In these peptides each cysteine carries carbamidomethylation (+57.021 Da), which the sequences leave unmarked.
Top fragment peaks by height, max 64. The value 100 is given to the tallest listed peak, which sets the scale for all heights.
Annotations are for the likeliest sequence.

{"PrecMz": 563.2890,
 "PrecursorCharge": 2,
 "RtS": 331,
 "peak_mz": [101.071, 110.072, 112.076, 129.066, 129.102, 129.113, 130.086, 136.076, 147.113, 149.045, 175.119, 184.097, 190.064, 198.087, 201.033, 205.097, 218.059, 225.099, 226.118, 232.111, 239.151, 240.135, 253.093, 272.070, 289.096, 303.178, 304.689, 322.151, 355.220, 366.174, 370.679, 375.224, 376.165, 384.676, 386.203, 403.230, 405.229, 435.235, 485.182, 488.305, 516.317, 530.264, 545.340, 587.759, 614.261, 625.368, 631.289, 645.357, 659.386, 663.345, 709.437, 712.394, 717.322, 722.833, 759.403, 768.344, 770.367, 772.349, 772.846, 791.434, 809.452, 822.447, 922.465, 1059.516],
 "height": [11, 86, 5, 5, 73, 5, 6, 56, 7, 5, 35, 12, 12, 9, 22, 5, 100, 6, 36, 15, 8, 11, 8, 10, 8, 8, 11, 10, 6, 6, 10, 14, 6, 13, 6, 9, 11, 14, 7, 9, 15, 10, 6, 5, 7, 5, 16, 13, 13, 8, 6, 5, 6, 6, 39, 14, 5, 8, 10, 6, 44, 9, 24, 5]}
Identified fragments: 147.113 y1, 375.224 y2, 488.305 y3, 625.368 y4, 712.394 y5, 809.452 y6, 405.229 y6^2, 218.059 b2, 129.102 y1-H2O, 130.086 y1-NH3, 791.434 y6-H2O, 190.064 a2, 322.151 internal PSH, 435.235 internal PSHI, 663.345 internal PSHIK(succ), 110.072 immonium H
Proposed peptide: GCVPSHIK(succ)K, near certain, 99%
PTMs: succinylation on K8
Elemental formula: C48H80N14O15S
Bonds covered: 7 of 8
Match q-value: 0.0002
Observed mass: 1124.563 Da
Residues whose order the peaks leave open: G1-C2

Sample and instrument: In terms of species, the sample is from Mus musculus. Cleavage enzyme: trypsin. MS2 spectra: HCD, acquired on Q Exactive HF.